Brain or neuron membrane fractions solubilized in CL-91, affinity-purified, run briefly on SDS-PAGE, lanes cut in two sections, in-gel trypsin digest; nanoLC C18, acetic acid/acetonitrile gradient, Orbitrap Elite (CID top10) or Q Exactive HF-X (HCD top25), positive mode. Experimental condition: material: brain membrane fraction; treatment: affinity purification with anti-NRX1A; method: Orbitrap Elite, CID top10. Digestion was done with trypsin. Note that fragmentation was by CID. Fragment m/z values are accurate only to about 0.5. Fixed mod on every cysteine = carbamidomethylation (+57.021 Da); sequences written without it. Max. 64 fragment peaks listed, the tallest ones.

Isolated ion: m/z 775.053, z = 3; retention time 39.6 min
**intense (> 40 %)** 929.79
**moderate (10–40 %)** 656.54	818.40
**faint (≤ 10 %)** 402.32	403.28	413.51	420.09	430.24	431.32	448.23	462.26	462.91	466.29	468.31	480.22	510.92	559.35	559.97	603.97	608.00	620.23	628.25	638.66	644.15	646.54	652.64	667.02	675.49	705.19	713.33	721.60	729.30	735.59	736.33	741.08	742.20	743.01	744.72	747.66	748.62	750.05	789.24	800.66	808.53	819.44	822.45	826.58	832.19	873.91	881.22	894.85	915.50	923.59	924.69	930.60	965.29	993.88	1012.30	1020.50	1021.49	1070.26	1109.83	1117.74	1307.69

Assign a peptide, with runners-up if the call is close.
SSYGAPPSAPPPPPPPPPQGGSQR
Match probability: 99%

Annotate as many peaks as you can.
{"b5-H2O": 448.23, "b5": 466.29, "y10++": 510.92, "y11++": 559.35, "y12++": 608.00, "b14++": 652.64, "y13++": 656.54, "y14++": 705.19, "b8": 747.66, "b8 13C": 748.62, "y8-H2O": 808.53, "b9": 818.40, "b9 13C": 819.44, "y18++": 881.22, "y9": 923.59, "y19++": 929.79, "y10": 1020.50, "y10 13C": 1021.49, "y11": 1117.74}

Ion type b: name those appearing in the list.
b5, b8, b9 and b14.

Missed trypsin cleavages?
None.

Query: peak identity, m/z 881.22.
Ion y18++ is the peak at m/z 881.22: the last 18 residues (PSAPPPPPPPPPQGGSQR), charge 2+.

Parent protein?
Transmembrane protein 121B (Tmem121b, Q99MX7, Mus musculus), residues 527 to 550; the same sequence is also encoded elsewhere (other genes: 2).